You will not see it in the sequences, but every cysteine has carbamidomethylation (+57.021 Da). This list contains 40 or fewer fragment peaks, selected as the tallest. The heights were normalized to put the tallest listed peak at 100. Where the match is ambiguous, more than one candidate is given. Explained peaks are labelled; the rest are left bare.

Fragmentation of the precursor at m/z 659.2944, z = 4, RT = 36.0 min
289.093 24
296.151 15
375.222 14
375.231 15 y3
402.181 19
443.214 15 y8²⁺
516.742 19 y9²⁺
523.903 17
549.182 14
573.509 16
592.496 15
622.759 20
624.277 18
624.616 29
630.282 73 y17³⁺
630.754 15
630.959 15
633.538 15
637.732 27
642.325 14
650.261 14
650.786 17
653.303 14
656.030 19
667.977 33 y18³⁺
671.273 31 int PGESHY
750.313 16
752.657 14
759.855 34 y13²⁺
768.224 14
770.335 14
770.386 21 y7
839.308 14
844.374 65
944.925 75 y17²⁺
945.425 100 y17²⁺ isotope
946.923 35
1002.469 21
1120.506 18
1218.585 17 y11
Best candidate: GMGVCQLPGESHYVSFDGSNHSIR [90%]
Calculated monoisotopic mass: 2633.1751 Da; Precursor mass error: -10.1 ppm; Bonds covered: 8 of 23; Specificity: one end was not made by the enzyme

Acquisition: Recorded for this sample: organism: Macaca fascicularis; material: sperm. Digested with trypsin. These spectra were measured on timsTOF Pro.